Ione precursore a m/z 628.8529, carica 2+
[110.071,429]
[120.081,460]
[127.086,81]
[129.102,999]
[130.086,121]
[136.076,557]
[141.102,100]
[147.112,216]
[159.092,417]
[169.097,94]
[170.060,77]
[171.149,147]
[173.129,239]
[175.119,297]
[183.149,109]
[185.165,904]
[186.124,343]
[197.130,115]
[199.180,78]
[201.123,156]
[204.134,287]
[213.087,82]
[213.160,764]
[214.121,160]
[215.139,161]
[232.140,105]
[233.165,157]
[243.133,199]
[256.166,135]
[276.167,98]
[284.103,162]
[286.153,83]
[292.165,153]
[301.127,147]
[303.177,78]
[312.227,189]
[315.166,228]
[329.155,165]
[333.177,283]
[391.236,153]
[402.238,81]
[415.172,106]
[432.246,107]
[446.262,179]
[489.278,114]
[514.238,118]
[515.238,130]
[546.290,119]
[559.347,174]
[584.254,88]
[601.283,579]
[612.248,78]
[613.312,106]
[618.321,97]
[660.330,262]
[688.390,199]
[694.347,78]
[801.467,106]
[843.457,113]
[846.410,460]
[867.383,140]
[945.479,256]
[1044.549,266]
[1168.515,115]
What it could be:
1. VIVVWNNVGEK (0.95)
2. VIVVWNNVEGK (0.05)
The order of two neighbouring residues is in doubt.
Monoisotopic mass: 1255.6925 Da
Share of listed intensity explained: 42%
Observed mass: 1255.691 Da
Order not shown by the fragments: V1-I2, G9-E10
Identified fragments for the first candidate:
y1-H2O: 129.102
y1-NH3: 130.086
y1: 147.112
imm. W: 159.092
a2: 185.165
b2: 213.160
b3: 312.227
y3-H2O: 315.166
y3: 333.177
int WNN: 415.172
y4: 432.246
int VWNN: 514.238
y5: 546.290
y6: 660.330
y7: 846.410
y8: 945.479
y9: 1044.549
Likely co-fragmented peptide: WNTEDKVSHVSTGGGASLELLEGK, 4+, precursor 629.32. Ions: y2 204.134, b2 301.127, y4 446.262, y5 559.347, y6 688.390, y7 801.467

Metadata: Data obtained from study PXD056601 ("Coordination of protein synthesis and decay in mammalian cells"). The sample derives from Mus musculus. Proteins were digested with trypsin. Peptides were fragmented with HCD and the spectra were recorded on Orbitrap Exploris 480.